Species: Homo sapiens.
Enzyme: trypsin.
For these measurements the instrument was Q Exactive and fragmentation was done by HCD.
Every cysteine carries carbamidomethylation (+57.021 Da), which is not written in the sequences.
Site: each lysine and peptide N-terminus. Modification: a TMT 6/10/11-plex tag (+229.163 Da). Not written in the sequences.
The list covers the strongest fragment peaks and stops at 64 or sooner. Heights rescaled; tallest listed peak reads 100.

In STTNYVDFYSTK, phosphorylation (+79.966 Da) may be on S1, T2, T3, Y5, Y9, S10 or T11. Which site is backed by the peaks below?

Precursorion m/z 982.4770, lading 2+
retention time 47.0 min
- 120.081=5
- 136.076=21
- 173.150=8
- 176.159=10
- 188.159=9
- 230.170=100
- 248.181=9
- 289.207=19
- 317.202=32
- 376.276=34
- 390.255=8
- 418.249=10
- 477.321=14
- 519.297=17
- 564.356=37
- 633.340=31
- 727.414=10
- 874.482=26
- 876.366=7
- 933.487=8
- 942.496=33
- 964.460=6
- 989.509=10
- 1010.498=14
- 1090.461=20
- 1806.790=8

Evidence: b3+ at 519.297 and b4+ at 633.340. Fits Y5. Does not fit T3. A modification at Y5 accounts for b2+ at 418.249, b3+ at 519.297 and b4+ at 633.340, whereas one at T2 does not. Modification at Y5 explains b1+ at 317.202, b3+ at 519.297 and b4+ at 633.340; modification at S1 does not. Modified at Y5: STTNY[Phospho]VDFYSTK.

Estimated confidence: almost certain, 99%
What each peak is: 120.081 is imm(F); 136.076 is imm(Y); 230.170 is tag ion; 289.207 is a1+; 317.202 is b1+; 376.276 is y1+; 390.255 is a2+; 418.249 is b2+; 477.321 is y2+; 519.297 is b3+; 564.356 is y3+; 633.340 is b4+; 727.414 is y4+; 874.482 is y5+; 876.366 is b5+; 933.487 is p-H3PO4++; 989.509 is y6+; 1090.461 is b7+